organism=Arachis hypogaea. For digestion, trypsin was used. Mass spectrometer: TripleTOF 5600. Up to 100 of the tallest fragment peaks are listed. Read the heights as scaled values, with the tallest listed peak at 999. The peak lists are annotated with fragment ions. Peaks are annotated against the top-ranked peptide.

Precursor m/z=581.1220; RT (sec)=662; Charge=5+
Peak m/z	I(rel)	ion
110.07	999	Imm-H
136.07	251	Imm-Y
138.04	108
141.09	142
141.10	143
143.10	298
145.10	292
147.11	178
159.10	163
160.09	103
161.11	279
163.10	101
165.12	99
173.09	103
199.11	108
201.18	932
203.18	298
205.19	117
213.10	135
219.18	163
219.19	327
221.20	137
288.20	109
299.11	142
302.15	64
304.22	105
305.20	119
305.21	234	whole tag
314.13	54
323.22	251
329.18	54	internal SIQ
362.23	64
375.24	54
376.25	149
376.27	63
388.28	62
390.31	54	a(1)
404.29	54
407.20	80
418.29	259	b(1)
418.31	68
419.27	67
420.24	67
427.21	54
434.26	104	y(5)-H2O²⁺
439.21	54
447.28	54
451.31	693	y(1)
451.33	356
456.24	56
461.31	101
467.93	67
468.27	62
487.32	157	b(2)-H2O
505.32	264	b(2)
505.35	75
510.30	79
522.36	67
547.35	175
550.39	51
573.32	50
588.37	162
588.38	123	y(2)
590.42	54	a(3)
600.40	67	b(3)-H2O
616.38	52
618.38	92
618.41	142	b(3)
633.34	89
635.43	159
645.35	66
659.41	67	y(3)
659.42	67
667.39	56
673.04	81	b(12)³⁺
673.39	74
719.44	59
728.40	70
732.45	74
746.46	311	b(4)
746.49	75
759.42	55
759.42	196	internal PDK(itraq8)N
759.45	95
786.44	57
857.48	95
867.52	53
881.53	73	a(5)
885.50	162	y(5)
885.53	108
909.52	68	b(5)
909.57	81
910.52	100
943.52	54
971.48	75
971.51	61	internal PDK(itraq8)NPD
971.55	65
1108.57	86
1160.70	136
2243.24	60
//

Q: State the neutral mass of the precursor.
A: 2900.574 Da, which is the difference m/z − 1.00728 multiplied by 5.

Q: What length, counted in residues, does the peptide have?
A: A total of 17 residues.

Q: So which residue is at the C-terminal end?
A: The residue is lysine (K).

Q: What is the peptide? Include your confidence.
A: (itraq8)-LSIQYHPDK(itraq8)NPDPEAHK(itraq8)
Confidence in the match: 0.99